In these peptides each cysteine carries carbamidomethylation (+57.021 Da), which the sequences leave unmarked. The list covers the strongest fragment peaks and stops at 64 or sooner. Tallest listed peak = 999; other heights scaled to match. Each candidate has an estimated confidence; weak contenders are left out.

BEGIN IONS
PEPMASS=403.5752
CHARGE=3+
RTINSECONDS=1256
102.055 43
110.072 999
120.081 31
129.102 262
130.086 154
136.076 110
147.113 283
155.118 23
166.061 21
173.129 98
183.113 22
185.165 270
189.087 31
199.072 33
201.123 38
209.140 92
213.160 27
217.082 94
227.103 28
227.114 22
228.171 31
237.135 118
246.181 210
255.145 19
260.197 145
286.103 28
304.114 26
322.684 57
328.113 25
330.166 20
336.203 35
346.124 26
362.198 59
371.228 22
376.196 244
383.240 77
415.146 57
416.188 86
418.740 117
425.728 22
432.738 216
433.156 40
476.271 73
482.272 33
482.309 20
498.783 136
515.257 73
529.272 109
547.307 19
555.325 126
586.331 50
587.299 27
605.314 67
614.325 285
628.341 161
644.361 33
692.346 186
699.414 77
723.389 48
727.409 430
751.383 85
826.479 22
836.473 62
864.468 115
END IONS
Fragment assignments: 147.113 = y_1; 246.181 = y_2; 383.240 = y_3; 482.309 = y_4; 498.783 = y_9++; 555.325 = y_10++; 213.160 = b_2; 628.341 = b_6; 727.409 = b_7; 826.479 = b_8; 482.272 = b_9++; 129.102 = y_1-H2O; 130.086 = y_1-NH3; 228.171 = y_2-H2O; 185.165 = a_2; 699.414 = a_7; 173.129 = internal LS-CO; 183.113 = internal LS-H2O; 201.123 = internal LS; 209.140 = internal VH-CO; 237.135 = internal VH; 336.203 = internal VVH; 416.188 = internal SRGD; 110.072 = immonium H
Sequences that fit:
#1 VLSRGDVVHVK, very strong, 99%
Modifications: none
Elemental formula: C53H93N17O15
Monoisotopic mass: 1207.7037 Da
Bond coverage: 7 of 10
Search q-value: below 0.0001
Source protein: Inorganic pyrophosphatase 2, mitochondrial (Ppa2, Q91VM9)
Position in protein: 172-182
Neutral mass: 1207.704 Da
Residues the ladder does not order: S3-D6

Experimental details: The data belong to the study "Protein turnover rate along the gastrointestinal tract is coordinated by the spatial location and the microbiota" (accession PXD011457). The specimen is from Mus musculus. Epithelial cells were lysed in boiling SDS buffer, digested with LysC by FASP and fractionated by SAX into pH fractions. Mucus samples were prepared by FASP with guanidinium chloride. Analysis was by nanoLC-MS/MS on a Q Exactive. Experimental condition: fraction: SAX fraction pH 11. The method of fragmentation was HCD.